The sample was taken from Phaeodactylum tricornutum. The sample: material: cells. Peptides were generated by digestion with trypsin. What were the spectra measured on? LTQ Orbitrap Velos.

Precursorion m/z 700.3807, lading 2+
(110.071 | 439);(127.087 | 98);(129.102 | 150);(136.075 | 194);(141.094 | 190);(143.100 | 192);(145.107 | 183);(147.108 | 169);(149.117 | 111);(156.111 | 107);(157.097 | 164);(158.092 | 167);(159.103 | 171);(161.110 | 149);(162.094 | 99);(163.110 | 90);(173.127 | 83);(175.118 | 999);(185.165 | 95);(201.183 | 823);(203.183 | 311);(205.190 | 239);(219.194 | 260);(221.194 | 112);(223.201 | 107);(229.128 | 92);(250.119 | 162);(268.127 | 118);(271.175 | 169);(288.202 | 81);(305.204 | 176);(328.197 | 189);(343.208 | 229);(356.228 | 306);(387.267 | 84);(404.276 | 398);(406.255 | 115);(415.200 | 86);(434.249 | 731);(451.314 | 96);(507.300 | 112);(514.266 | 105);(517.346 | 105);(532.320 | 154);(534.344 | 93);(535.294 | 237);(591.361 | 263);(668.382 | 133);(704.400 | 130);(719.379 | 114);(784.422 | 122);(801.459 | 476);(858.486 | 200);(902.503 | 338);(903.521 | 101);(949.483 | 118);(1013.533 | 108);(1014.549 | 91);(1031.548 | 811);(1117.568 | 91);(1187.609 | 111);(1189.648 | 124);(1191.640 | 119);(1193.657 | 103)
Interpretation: [+304.2054]-ETPSM[+15.9949]FVLR [very strong]
Modified residues: an iTRAQ 8-plex tag on the N-terminus and oxidation on M5
Chemical formula: C55[13C]7H102N15[15N]O18S
Precursor error: -1.1 ppm
Share of listed intensity explained: 27%
Bonds covered: 7 of 8
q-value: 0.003
Protein: UDP-glucose 6-dehydrogenase (PTTT1_LOCUS43523, A0A8J9SGH1)
Species: Phaeodactylum tricornutum
Residues the ladder does not order: P3-S4
Peak annotations: 175.118 -> y1 | 434.249 -> b1 | 902.503 -> y8-CH4SO | 535.294 -> b2 | 271.175 -> y2-NH3 | 158.092 -> y1-NH3 | 704.400 -> y6-CH4SO | 949.483 -> y8-NH3 | 406.255 -> a1 | 719.379 -> b4 | 507.300 -> a2 | 534.344 -> y4 | 387.267 -> y3 | 288.202 -> y2